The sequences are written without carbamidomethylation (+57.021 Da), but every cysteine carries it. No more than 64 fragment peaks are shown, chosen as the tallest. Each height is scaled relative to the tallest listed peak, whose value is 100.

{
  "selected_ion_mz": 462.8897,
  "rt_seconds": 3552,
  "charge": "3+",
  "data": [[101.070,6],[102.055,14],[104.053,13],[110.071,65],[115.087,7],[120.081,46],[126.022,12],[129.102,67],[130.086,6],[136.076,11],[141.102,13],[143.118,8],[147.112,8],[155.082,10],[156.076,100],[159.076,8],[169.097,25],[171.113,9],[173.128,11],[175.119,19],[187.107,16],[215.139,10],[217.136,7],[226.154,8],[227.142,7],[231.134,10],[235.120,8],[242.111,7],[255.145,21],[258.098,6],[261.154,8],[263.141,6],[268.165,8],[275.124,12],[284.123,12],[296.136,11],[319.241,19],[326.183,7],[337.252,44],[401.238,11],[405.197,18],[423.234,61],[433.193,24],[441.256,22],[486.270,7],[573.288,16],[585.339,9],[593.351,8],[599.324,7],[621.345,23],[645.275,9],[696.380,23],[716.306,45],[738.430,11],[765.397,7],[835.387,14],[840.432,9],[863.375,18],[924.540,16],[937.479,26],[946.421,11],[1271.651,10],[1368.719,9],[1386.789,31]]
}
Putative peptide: ASHHPADFTPAVH (prob. 0.99)
Neutral mass: 1385.647 Da
Labelled peaks:
immonium H	110.07
immonium F	120.08
y1	156.08
b2	159.08
y2	255.15
int(PAV)	268.17
int(PAD)	284.12
b3	296.14
y3	326.18
a4	405.20
y4	423.23
b4	433.19
b7	716.31
a8	835.39
b8	863.38
b9-H2O	946.42

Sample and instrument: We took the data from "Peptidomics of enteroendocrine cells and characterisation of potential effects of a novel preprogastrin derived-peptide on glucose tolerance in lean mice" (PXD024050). The sample comes from Mus musculus. The peptides under study were measured in the absence of a protease digestion step. The instrument in this experiment was Q Exactive.